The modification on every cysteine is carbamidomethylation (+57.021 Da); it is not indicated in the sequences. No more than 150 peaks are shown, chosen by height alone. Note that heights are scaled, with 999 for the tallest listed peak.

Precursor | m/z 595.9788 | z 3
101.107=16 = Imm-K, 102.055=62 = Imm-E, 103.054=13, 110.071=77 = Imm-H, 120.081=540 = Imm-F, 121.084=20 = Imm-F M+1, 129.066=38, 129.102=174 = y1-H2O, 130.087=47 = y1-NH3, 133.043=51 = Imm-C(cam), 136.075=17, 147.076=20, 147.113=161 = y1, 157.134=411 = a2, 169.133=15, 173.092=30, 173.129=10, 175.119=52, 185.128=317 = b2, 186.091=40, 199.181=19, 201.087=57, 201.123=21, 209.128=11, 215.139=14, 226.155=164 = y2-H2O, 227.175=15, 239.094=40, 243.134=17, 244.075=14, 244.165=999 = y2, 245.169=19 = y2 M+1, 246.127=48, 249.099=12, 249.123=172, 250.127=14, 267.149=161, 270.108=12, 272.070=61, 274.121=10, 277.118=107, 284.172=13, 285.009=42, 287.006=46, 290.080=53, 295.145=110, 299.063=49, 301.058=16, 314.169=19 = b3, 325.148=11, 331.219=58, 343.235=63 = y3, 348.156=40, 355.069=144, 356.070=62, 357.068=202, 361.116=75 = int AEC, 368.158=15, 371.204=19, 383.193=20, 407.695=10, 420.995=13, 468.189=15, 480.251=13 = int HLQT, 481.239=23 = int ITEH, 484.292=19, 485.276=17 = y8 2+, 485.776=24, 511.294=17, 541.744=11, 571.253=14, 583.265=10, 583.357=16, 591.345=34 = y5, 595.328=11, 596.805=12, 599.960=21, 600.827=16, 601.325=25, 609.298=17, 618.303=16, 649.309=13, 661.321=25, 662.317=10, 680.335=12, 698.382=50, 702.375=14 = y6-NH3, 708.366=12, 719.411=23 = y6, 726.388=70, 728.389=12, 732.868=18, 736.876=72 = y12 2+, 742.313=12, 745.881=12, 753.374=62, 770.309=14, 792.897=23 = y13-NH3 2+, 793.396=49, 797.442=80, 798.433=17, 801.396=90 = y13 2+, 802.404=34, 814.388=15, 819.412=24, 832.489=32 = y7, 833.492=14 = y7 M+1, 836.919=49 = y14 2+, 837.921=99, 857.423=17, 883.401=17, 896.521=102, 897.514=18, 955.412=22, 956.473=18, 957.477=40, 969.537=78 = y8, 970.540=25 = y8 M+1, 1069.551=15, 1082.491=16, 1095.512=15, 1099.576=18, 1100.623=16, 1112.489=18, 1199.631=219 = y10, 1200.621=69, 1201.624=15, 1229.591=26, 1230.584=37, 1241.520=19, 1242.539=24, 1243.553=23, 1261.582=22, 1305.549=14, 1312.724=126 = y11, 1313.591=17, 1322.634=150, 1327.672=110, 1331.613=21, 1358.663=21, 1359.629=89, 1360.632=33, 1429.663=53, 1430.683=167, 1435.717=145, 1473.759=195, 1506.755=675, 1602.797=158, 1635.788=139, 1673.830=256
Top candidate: IAECITEHLQTFVPK
Conf.: secure, 99%
Modifications: only the fixed ones | Calculated monoisotopic mass: 1784.9131 Da | Share of listed intensity explained: 42% | Cleavages seen: 12 of 14 | Protein match: AT05261p (CG31652, Q58CJ1) | Taxon: Drosophila melanogaster | Precursor neutral mass: 1784.915 Da
Probable co-eluting peptide: FFVVDVLSHK/2 at m/z 595.83, with y2 284.172, b2 295.145, y3 371.204, y5 583.357, y6 698.382, y7 797.442, y8 896.521

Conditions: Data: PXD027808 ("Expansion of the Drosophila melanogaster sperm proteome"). Sampled organism(s): Drosophila melanogaster. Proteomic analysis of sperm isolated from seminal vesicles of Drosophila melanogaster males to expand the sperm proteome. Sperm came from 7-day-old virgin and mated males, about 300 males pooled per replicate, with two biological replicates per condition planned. Experimental condition: strain: w1118; material: sperm from seminal vesicles; time: 7 days old; medium: cornmeal medium. Digestion of the proteins employed trypsin. Analysis was carried out on Q Exactive.